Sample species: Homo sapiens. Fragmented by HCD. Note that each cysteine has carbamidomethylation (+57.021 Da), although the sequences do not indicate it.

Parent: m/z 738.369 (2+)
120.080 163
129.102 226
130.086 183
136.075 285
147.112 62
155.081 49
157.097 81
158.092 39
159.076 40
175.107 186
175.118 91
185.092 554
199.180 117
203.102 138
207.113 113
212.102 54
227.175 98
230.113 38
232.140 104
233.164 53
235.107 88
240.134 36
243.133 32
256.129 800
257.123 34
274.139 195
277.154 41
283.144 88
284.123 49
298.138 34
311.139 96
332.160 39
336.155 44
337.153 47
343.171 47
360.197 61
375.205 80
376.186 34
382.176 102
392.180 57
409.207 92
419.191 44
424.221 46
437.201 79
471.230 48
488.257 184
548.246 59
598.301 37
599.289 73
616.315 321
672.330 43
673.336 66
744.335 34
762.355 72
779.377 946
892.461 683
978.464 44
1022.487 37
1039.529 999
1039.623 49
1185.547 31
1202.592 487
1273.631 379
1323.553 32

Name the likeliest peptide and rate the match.
TTAYFLYQQQGR
Probability: 99%

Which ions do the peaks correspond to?
- y(8), 1039.529
- y(6), 779.377
- b(3)-18, 256.129
- y(7), 892.461
- b(2)-18, 185.092
- y(9), 1202.592
- y(10), 1273.631
- y(5), 616.315
- immonium Y, 136.075
- b(3), 274.139
- a(2), 175.107
- y(4), 488.257
- immonium F, 120.080
- b(2), 203.102
- internal-AY-28, 207.113
- y(2), 232.140
- internal-AYF, 382.176
- internal-YF, 311.139
- a(4), 409.207
- y(1), 175.118
- internal-YF-28, 283.144
- internal-AY, 235.107
- b(4), 437.201
- y(5)-17, 599.289
- y(6)-17, 762.355
- y(3), 360.197
- internal-YQQQ, 548.246
- y(4)-17, 471.230
- y(3)-17, 343.171
- internal-YFL, 424.221
- internal-TAY, 336.155
- b(4)-18, 419.191
- internal-LY, 277.154
- y(1)-17, 158.092
- internal-QQ, 257.123